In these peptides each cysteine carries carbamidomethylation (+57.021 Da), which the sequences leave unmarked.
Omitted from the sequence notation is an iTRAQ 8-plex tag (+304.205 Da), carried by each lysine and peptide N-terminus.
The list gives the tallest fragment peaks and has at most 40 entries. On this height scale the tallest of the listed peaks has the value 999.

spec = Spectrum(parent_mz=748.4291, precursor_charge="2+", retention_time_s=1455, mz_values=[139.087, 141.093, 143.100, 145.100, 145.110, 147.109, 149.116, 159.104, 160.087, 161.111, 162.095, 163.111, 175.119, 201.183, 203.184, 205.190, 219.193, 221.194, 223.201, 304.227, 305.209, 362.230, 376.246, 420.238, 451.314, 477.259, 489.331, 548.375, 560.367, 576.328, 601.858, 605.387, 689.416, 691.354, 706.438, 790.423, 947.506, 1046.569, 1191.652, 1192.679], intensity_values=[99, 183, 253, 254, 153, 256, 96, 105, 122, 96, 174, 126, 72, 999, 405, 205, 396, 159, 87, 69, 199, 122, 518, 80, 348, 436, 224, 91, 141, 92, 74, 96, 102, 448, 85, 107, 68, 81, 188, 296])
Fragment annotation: 691.35 [b4]; 477.26 [b2]; 451.31 [y1]; 305.21 [cleaved tag]; 362.23 [b1]; 790.42 [b5]; 689.42 [y4-NH3]; 605.39 [y3]; 576.33 [b3]; 548.38 [y2]; 706.44 [y4]
Proposed peptides: {"GDVDVTGPK": 0.98}
PTMs: only the fixed ones | Elemental formula: C51[13C]14H110N16[15N]2O21 | Intensity explained: 26% | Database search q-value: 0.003 | Source protein: Neuroblast differentiation-associated protein AHNAK (AHNAK, Q09666) | Position in protein: 2851-2859 | Observed mass: 1494.844 Da | Stretches of unproven order: none

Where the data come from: Sample: Homo sapiens. Sample conditions: material: uterosacral ligament connective tissue. Digestion protease: trypsin. The peptides were measured on Q Exactive.